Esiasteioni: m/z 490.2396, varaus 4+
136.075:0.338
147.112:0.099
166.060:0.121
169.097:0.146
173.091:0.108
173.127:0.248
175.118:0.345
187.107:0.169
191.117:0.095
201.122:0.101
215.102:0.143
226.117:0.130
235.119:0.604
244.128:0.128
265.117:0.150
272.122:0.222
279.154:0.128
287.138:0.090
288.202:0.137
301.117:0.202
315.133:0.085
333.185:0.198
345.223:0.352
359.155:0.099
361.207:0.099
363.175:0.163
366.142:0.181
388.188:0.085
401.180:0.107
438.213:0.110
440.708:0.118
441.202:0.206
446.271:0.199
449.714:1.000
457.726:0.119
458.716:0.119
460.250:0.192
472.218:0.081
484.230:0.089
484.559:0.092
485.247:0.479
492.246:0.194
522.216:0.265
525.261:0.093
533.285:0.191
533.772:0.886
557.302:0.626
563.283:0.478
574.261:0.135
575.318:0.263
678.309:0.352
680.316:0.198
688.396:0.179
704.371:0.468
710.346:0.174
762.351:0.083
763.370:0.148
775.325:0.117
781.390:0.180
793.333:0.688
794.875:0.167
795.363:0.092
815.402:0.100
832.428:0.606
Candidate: VDGVYDKDPHQFPDAVR
Match probability: 99%
Formula: C87H128N24O28; Calculated mass: 1956.9330 Da; Precursor mass error: -1.9 ppm; Explained intensity: 40%; Backbone bonds with an ion: 10 of 16; Residues whose order the peaks leave open: V1-D2, V4-D8, A15-V16
Ions assigned: y1 (175.118) | y3 (345.223) | y4 (460.250) | y5 (557.302) | y5²⁺ (279.154) | y6 (704.371) | y7 (832.428) | y8²⁺ (485.247) | y9²⁺ (533.772) | b2 (215.102) | b3 (272.122) | y7-NH3 (815.402) | y9-NH3²⁺ (525.261) | a2 (187.107) | a3 (244.128) | int DKD (359.155) | int PHQ (363.175) | int YDKD (522.216) | immonium Y (136.075)

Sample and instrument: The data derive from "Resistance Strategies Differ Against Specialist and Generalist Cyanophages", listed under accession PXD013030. Sample conditions: organism: Synechococcus; treatment: cyanophage infection. The protease used was trypsin. The spectra come from Q Exactive, and fragmentation was by HCD.